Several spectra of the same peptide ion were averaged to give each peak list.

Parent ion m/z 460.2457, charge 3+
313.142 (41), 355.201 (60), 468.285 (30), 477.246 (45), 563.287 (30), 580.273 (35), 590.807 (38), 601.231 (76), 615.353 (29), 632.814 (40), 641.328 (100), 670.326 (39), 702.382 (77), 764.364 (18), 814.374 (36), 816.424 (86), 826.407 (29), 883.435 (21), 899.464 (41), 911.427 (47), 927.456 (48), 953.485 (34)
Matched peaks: y3 at 355.201, y4 at 468.285, y5 at 615.353, y6 at 702.382, y7 at 816.424, y8 at 953.485, y8^2 at 477.246, y10^2 at 590.807, y11^2 at 641.328, b3 at 313.142, b5 at 563.287, b7 at 764.364, b8 at 911.427, y11-17^2 at 632.814, a8 at 883.435
Putative peptide: PTNLHNSFIHAK - almost certain
Modified residues: none | Explained intensity: 70% | Bonds covered: 9 of 11 | Order not fixed by the main ion series: H10-K12

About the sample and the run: Sampled organism(s): Zea mays. Fragmentation mode: CID.